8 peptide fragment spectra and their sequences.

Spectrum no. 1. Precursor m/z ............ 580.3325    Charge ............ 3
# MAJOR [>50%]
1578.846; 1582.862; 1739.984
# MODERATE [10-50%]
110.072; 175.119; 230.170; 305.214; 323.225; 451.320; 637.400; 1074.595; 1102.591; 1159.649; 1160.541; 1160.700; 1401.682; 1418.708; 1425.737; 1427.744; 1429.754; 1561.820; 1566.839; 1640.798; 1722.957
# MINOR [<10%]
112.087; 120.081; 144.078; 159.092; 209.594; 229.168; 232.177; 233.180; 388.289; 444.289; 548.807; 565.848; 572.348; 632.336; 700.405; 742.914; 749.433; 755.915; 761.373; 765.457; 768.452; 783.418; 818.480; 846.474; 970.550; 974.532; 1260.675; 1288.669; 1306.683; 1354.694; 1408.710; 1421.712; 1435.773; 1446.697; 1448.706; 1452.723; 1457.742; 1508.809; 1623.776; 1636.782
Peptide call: (tmtpro)-RQQEQQWK(tmtpro), fairly high, 90%
Mods: a TMTpro tag on the N-terminus and a TMTpro tag on K8
Chemical formula: C64[13C]14H125N19[15N]4O21
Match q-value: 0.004
Protein: Cytochrome c oxidase assembly protein COX11, mitochondrial (LOC103048849, A0A9F2WBI0)
Protein positions: 51-58
Ions assigned: 451.320 y1; 637.400 y2; 765.457 y3; 846.474 b4; 974.532 b5; 1102.591 b6; 1288.669 b7; 1260.675 y7-H2O; 572.348 b2-NH3; 700.405 b3-NH3; 818.480 a4; 1074.595 a6; 112.087 R-NH3 immonium; 159.092 W immonium; 305.214 tag ion

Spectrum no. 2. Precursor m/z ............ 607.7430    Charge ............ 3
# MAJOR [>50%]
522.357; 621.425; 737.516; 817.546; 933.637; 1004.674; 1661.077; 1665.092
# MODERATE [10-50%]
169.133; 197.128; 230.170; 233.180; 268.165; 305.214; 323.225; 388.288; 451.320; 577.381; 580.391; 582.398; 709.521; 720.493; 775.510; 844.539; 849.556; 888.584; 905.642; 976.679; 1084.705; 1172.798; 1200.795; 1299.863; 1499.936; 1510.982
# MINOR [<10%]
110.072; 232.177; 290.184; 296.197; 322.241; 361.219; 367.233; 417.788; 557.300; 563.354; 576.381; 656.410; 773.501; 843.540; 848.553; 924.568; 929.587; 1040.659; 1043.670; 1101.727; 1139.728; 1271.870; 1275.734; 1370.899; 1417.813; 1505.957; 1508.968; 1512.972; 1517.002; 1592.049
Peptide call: (tmtpro)-K(tmtpro)PVAPVVAK(tmtpro), high, 99%
Mods: a TMTpro tag on the N-terminus, a TMTpro tag on K1 and a TMTpro tag on K9
Chemical formula: C67[13C]21H152N14[15N]6O19
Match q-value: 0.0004
Protein: Nucleolin (NCL, A0A9F5ITY6)
Protein positions: 148-156
Ions assigned: 451.320 y1; 522.357 y2; 621.425 y3; 720.493 y4; 817.546 y5; 888.584 y6; 1084.705 y8; 737.516 b1; 417.788 b2++; 933.637 b3; 1004.674 b4; 1101.727 b5; 1200.795 b6; 1299.863 b7; 1370.899 b8; 709.521 a1; 905.642 a3; 976.679 a4; 1172.798 a6; 1271.870 a7; 169.133 internal PV-CO; 197.128 internal PV; 268.165 internal PVA; 296.197 internal PVV; 367.233 internal VAPV; 563.354 internal PVAPVV; 305.214 tag ion

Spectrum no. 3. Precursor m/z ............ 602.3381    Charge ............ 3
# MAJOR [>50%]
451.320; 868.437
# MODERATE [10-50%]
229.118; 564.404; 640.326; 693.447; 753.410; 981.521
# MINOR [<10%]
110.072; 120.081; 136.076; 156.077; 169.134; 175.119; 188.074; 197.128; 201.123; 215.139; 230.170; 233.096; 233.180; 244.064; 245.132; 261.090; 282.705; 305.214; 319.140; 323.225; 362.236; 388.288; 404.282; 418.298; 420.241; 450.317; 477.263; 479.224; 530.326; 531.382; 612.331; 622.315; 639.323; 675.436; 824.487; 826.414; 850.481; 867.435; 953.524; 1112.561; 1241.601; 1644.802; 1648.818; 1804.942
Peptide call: (tmtpro)-DGYIDLMELK(tmtpro), high, 99%
Mods: a TMTpro tag on the N-terminus and a TMTpro tag on K10
Chemical formula: C69[13C]14H135N13[15N]4O24S
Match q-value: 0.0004
Protein: EF-hand domain-containing protein D1 (EFHD1, A0A9F2QWZ2)
Protein positions: 113-122
Ions assigned: 451.320 y1; 564.404 y2; 282.705 y2++; 693.447 y3; 824.487 y4; 420.241 b1; 477.263 b2; 640.326 b3; 753.410 b4; 868.437 b5; 981.521 b6; 1112.561 b7; 1241.601 b8; 675.436 y3-H2O; 622.315 b3-H2O; 612.331 a3; 953.524 a6; 201.123 internal ID-CO; 229.118 internal ID; 233.096 internal ME-CO; 245.132 internal LM; 261.090 internal ME; 136.076 Y immonium; 305.214 tag ion

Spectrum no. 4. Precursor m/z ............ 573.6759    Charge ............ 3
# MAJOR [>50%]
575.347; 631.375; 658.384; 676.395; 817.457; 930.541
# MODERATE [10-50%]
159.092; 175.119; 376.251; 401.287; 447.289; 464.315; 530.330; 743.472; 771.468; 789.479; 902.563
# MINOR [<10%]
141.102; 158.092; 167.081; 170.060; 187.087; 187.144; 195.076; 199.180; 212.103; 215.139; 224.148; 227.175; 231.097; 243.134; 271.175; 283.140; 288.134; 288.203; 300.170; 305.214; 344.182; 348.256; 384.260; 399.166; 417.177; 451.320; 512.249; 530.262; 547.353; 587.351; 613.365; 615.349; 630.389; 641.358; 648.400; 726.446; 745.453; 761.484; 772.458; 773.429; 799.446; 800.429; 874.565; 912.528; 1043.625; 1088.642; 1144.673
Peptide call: (tmtpro)-AAQTLLWTELIR, high, 99%
Mods: a TMTpro tag on the N-terminus
Chemical formula: C73[13C]7H132N18[15N]2O21
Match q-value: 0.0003
Protein: NADH dehydrogenase [ubiquinone] iron-sulfur protein 8, mitochondrial (NDUFS8, A0A9F2N7I9)
Protein positions: 63-74
Ions assigned: 175.119 y1; 288.203 y2; 401.287 y3; 530.330 y4; 631.375 y5; 817.457 y6; 930.541 y7; 1043.625 y8; 1144.673 y9; 376.251 b1; 447.289 b2; 575.347 b3; 676.395 b4; 789.479 b5; 902.563 b6; 1088.642 b7; 158.092 y1-NH3; 271.175 y2-NH3; 384.260 y3-NH3; 613.365 y5-H2O; 799.446 y6-H2O; 800.429 y6-NH3; 912.528 y7-H2O; 658.384 b4-H2O; 771.468 b5-H2O; 772.458 b5-NH3; 348.256 a1; 547.353 a3; 648.400 a4; 761.484 a5; 874.565 a6; 187.144 internal TL-CO; 199.180 internal LL-CO; 215.139 internal TL; 227.175 internal LL; 231.097 internal TE; 243.134 internal EL; 288.134 internal WT; 300.170 internal LW; 344.182 internal TEL; 399.166 internal WTE-H2O; 417.177 internal WTE; 530.262 internal LWTE; 159.092 W immonium; 305.214 tag ion

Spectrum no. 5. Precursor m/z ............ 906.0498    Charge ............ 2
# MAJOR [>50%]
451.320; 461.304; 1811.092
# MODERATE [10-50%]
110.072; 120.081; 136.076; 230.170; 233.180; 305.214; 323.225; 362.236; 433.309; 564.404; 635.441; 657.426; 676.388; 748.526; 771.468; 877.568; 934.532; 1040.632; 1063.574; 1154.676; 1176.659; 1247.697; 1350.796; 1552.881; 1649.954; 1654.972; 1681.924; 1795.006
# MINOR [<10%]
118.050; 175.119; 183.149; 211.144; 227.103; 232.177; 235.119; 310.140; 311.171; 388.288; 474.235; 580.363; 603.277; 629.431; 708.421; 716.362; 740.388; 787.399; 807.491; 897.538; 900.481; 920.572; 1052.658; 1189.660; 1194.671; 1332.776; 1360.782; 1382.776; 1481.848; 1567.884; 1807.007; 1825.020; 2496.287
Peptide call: (tmtpro)-GVPVNYELALK(tmtpro), high, 99%
Mods: a TMTpro tag on the N-terminus and a TMTpro tag on K11
Chemical formula: C72[13C]14H141N15[15N]4O22
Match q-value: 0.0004
Protein: Protein sel-1 homolog 1 (SEL1L, A0A9F2WH90)
Protein positions: 469-479
Ions assigned: 451.320 y1; 564.404 y2; 635.441 y3; 748.526 y4; 877.568 y5; 1040.632 y6; 1154.676 y7; 1350.796 y9; 362.236 b1; 461.304 b2; 657.426 b4; 771.468 b5; 934.532 b6; 1063.574 b7; 1176.659 b8; 1247.697 b9; 1360.782 b10; 1332.776 y9-H2O; 433.309 a2; 629.431 a4; 897.538 prec-NH3++; 1811.092 prec; 311.171 internal PVN; 474.235 internal PVNY; 603.277 internal PVNYE; 716.362 internal PVNYEL; 136.076 Y immonium; 305.214 tag ion

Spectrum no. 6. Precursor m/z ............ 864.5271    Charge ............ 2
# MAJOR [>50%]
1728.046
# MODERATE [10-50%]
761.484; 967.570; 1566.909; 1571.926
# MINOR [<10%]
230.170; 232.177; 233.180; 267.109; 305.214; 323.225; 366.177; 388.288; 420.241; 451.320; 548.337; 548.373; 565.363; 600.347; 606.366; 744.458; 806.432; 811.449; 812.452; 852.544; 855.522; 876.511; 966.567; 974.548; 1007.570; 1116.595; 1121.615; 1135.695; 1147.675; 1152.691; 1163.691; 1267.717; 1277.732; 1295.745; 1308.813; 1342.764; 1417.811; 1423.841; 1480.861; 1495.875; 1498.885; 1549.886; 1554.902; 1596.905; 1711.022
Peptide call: (tmtpro)-DK(tmtpro)DPVNK(tmtpro), high, 99%
Mods: a TMTpro tag on the N-terminus, a TMTpro tag on K2 and a TMTpro tag on K7
Chemical formula: C58[13C]21H133N13[15N]6O22
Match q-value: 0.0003
Protein: 40S ribosomal protein S25 (RPS25, A0A9F2RE70)
Protein positions: 34-40
Ions assigned: 451.320 y1; 565.363 y2; 761.484 y4; 876.511 y5; 1308.813 y6; 420.241 b1; 852.544 b2; 967.570 b3; 1163.691 b5; 1277.732 b6; 548.337 y2-NH3; 744.458 y4-NH3; 1135.695 a5; 855.522 prec-H2O++; 1728.046 prec; 305.214 tag ion

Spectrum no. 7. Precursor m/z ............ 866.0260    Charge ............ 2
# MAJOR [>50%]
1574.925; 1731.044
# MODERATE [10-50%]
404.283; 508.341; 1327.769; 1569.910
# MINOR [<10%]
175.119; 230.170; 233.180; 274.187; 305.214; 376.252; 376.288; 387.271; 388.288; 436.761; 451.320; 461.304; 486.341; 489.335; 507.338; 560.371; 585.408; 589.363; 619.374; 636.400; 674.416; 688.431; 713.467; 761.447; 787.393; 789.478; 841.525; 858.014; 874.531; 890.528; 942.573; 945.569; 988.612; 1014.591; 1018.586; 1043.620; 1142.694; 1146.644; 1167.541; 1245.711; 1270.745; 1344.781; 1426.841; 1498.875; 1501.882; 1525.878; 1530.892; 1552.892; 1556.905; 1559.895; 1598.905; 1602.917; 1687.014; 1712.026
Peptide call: (tmtpro)-VGQVTTQQVVLVR, high, 99%
Mods: a TMTpro tag on the N-terminus
Chemical formula: C70[13C]7H136N20[15N]2O22
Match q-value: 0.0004
Protein: Nectin cell adhesion molecule 3 (NECTIN2, A0A9F2KTT2)
Protein positions: 323-335
Ions assigned: 175.119 y1; 274.187 y2; 387.271 y3; 486.341 y4; 585.408 y5; 713.467 y6; 841.525 y7; 942.573 y8; 1043.620 y9; 1142.694 y10; 1270.745 y11; 1327.769 y12; 404.283 b1; 461.304 b2; 589.363 b3; 688.431 b4; 789.478 b5; 890.528 b6; 1018.586 b7; 1146.644 b8; 1245.711 b9; 1344.781 b10; 376.288 a1; 1731.044 prec; 305.214 tag ion

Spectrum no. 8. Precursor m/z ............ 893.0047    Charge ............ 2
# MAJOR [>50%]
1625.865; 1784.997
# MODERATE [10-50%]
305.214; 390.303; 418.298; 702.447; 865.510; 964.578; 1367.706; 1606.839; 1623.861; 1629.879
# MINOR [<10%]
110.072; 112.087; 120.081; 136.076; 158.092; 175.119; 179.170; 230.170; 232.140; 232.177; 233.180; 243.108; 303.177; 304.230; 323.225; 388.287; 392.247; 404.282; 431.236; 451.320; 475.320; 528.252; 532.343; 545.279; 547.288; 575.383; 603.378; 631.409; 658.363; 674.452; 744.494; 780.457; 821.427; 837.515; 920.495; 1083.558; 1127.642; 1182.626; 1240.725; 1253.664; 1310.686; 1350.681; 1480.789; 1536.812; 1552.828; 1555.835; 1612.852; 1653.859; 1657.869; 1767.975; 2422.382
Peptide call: (tmtpro)-IGGAVYVYINQAGR, high, 99%
Mods: a TMTpro tag on the N-terminus
Chemical formula: C75[13C]7H130N20[15N]2O22
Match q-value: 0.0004
Protein: Integrin alpha-7 isoform X1 (ITGA7, A0A9F2R4H5)
Protein positions: 340-353
Ions assigned: 175.119 y1; 232.140 y2; 303.177 y3; 431.236 y4; 545.279 y5; 658.363 y6; 821.427 y7; 920.495 y8; 1083.558 y9; 1182.626 y10; 1253.664 y11; 1310.686 y12; 1367.706 y13; 418.298 b1; 475.320 b2; 532.343 b3; 603.378 b4; 702.447 b5; 865.510 b6; 964.578 b7; 1127.642 b8; 1240.725 b9; 158.092 y1-NH3; 528.252 y5-NH3; 1350.681 y13-NH3; 390.303 a1; 575.383 a4; 674.452 a5; 837.515 a6; 1784.997 prec; 112.087 R-NH3 immonium; 136.076 Y immonium; 305.214 tag ion

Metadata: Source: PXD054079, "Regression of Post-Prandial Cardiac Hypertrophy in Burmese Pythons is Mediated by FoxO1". Sample species: Python bivittatus. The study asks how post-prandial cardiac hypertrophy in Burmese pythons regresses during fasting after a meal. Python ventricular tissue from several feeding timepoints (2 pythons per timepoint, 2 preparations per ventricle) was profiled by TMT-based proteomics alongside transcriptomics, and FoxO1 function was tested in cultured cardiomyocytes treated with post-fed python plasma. Cleavage enzyme: trypsin. These spectra were measured on Q Exactive HF-X. Fragment peaks have been charge-reduced to 1+ wherever their charge could be determined.